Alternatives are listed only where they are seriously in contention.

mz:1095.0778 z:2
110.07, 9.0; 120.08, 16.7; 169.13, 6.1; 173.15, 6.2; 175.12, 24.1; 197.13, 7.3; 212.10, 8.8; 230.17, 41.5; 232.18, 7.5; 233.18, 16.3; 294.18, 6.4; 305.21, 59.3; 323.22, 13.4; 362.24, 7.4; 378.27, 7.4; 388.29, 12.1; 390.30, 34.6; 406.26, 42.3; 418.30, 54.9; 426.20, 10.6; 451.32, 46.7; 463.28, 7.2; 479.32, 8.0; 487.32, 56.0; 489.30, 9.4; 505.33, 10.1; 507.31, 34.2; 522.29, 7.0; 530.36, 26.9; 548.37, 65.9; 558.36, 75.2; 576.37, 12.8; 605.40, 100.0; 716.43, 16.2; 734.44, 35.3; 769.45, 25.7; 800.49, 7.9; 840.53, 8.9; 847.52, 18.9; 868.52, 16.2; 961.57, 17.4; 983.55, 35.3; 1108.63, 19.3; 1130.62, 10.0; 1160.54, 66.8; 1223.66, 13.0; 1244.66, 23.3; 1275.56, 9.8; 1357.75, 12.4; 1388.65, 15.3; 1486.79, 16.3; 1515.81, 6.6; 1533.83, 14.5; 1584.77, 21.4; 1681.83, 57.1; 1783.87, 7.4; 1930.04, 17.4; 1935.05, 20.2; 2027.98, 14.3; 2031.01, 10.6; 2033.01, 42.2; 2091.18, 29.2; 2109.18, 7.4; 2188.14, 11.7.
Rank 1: (tmtpro)-IS(ph)APNVDFNLEGPK(tmtpro)
Match confidence: 0.65
Other contenders: none in contention
Fragment assignments:
110.07, 9.0 [n/a]; 120.08, 16.7 [F immonium]; 169.13, 6.1 [n/a]; 173.15, 6.2 [n/a]; 175.12, 24.1 [n/a]; 197.13, 7.3 [n/a]; 212.10, 8.8 [int PN]; 230.17, 41.5 [n/a]; 232.18, 7.5 [n/a]; 233.18, 16.3 [n/a]; 294.18, 6.4 [n/a]; 305.21, 59.3 [cleaved tag]; 323.22, 13.4 [n/a]; 362.24, 7.4 [n/a]; 378.27, 7.4 [n/a]; 388.29, 12.1 [n/a]; 390.30, 34.6 [a1]; 406.26, 42.3 [n/a]; 418.30, 54.9 [b1]; 426.20, 10.6 [int PNVD]; 451.32, 46.7 [y1]; 463.28, 7.2 [n/a]; 479.32, 8.0 [n/a]; 487.32, 56.0 [b2-98]; 489.30, 9.4 [n/a]; 505.33, 10.1 [n/a]; 507.31, 34.2 [n/a]; 522.29, 7.0 [n/a]; 530.36, 26.9 [y2-18]; 548.37, 65.9 [y2]; 558.36, 75.2 [b3-98]; 576.37, 12.8 [n/a]; 605.40, 100.0 [y3]; 716.43, 16.2 [y4-18]; 734.44, 35.3 [y4]; 769.45, 25.7 [b5-98]; 800.49, 7.9 [n/a]; 840.53, 8.9 [n/a]; 847.52, 18.9 [y5]; 868.52, 16.2 [b6-98]; 961.57, 17.4 [y6]; 983.55, 35.3 [b7-98]; 1108.63, 19.3 [y7]; 1130.62, 10.0 [b8-98]; 1160.54, 66.8 [n/a]; 1223.66, 13.0 [y8]; 1244.66, 23.3 [b9-98]; 1275.56, 9.8 [n/a]; 1357.75, 12.4 [b10-98]; 1388.65, 15.3 [n/a]; 1486.79, 16.3 [b11-98]; 1515.81, 6.6 [y11-18]; 1533.83, 14.5 [y11]; 1584.77, 21.4 [b11]; 1681.83, 57.1 [n/a]; 1783.87, 7.4 [n/a]; 1930.04, 17.4 [n/a]; 1935.05, 20.2 [n/a]; 2027.98, 14.3 [n/a]; 2031.01, 10.6 [n/a]; 2033.01, 42.2 [n/a]; 2091.18, 29.2 [n/a]; 2109.18, 7.4 [n/a]; 2188.14, 11.7 [n/a].

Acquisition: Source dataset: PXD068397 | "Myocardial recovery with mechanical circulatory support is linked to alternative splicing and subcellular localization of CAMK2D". The sample was taken from Homo sapiens. For digestion, trypsin was used. Tandem mass spectra were obtained on Q Exactive HF-X. Fragment peaks have been charge-reduced to 1+ wherever their charge could be determined.